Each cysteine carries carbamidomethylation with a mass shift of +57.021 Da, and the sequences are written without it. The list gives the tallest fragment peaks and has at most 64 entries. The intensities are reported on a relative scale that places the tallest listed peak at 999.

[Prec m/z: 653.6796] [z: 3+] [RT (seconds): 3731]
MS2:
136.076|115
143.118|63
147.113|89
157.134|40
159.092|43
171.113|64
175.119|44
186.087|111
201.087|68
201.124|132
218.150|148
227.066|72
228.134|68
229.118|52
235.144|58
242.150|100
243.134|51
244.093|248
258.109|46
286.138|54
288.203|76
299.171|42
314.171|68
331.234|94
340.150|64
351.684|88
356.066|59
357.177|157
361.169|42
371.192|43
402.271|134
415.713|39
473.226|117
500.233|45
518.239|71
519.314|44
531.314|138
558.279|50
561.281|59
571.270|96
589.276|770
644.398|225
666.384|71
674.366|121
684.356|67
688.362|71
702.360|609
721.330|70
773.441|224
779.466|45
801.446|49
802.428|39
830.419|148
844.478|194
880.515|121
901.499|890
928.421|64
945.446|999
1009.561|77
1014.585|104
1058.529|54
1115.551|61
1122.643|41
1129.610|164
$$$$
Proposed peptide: REMTALQDLGAELEALAK
Reliability: almost certain
Not ruled out: none
Mods: none | From protein: Dual-action ribosomal maturation protein DarP (darP, Q0K886) | Residues: 37-54 | Residues the ladder does not order: R1-T4
Peaks accounted for:
- b8, 945.45
- y9, 901.50
- b5, 589.28
- b6, 702.36
- int. QD, 244.09
- y6, 644.40
- y7, 773.44
- y8, 844.48
- y11, 1129.61
- int. LQD, 357.18
- y2, 218.15
- b7, 830.42
- y5, 531.31
- y4, 402.27
- y2-17, 201.12
- a6, 674.37
- b8(2+), 473.23
- y10, 1014.59
- int. LQ, 242.15
- b5-18, 571.27
- y3, 331.23
- y1, 147.11
- b6(2+), 351.68
- b4, 518.24
- int. AEL, 314.17
- int. AE, 201.09
- b6-18, 684.36
- int. LG, 171.11
- b8-17, 928.42
- int. LG-28, 143.12
- b10, 1115.55
- a5, 561.28
- b9, 1058.53
- b5-18(2+), 286.14
- int. DL, 229.12
- int. EL, 243.13
- b10(2+), 558.28
- int. GAE, 258.11
- b4-18, 500.23
- int. LGAE, 371.19
- a7, 802.43
- b7(2+), 415.71

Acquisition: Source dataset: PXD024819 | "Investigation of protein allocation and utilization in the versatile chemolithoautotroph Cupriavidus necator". Organism of origin: Cupriavidus necator H16. The digesting enzyme was trypsin. Acquired on Q Exactive HF with HCD.